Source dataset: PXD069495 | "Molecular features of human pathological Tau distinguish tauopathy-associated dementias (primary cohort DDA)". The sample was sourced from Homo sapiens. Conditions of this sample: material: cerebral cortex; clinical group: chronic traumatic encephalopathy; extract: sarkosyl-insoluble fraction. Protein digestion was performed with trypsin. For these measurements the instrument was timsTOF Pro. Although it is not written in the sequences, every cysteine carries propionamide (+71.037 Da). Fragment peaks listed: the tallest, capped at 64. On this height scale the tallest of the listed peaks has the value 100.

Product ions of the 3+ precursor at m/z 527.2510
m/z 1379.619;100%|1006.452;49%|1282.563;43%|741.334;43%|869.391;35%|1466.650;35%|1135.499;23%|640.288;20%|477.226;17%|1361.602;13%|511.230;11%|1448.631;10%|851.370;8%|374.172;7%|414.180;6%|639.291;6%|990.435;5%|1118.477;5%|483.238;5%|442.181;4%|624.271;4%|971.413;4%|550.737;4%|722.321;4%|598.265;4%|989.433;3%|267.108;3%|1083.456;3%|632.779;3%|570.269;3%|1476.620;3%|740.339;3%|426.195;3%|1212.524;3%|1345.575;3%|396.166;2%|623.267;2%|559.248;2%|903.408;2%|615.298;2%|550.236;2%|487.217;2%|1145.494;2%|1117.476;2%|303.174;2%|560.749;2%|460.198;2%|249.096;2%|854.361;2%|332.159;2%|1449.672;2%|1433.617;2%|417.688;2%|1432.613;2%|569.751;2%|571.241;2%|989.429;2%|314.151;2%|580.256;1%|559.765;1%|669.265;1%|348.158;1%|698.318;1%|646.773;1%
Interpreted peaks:
mz,ion
1379.619,y10
1006.452,y7
1282.563,y9
741.334,y5
869.391,y6
1466.650,y11
1135.499,y8
640.288,y4
477.226,y3
1361.602,y10-H2O
511.230,int PFEH
1448.631,y11-H2O
374.172,int PFE
414.180,int FEH
639.291,b10(2+)
1118.477,y8-NH3
267.108,int EH
632.779,y9-H2O(2+)
740.339,int PFEHQT
426.195,y6-H2O(2+)
396.166,int FEH-H2O
623.267,y4-NH3
559.248,y8-H2O(2+)
1117.476,y8-H2O
303.174,y2
460.198,y3-NH3
332.159,int SPF
989.429,y7-NH3
314.151,int SPF-H2O
Likeliest peptide: ISPFEHQTYCQR
Chance of being right: 0.99
PTMs: only the fixed ones | Molecular formula: C69H102N20O21S | Calculated monoisotopic mass: 1578.7249 Da | Share of listed intensity explained: 83% | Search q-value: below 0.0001 | Precursor neutral mass: 1578.731 Da | Order not shown by the fragments: Q11-R12